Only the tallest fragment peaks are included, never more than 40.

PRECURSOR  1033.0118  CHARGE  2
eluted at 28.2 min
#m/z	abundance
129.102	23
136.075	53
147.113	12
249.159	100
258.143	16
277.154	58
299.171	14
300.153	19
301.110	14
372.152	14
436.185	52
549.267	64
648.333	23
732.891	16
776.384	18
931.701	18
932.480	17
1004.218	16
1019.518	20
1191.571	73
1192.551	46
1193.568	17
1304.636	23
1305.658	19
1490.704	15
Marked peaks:
y1-H2O	129.10
immonium Y	136.08
y1	147.11
a2	249.16
y2-H2O	258.14
b2	277.15
int. NAL	299.17
int. IGE	300.15
int. GENA	372.15
y3	436.19
y4	549.27
y5	648.33
y6	776.38
y8	932.48
y9	1019.52
y11	1191.57
y12	1304.64
First choice: LYIGENALGDSGVQVLC(+57.02)EK
Conf.: high, 99%
Alternatives: nothing close
PTMs: carbamidomethylation on C17 | Chemical formula: C89H145N23O31S | Precursor mass error: -5.2 ppm | Intensity explained: 79% | Backbone bonds with an ion: 10 of 18 | Protein: NACHT, LRR and PYD domains-containing protein 3 (Nlrp3, Q8R4B8) | Neutral mass: 2064.009 Da | Order taken from the database: L1-Y2, I3-A7, G9-D10, G12-V13, C17-E18

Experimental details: Sample origin: Mus musculus. Protease used: trypsin. Data were collected with HCD fragmentation on Q Exactive HF.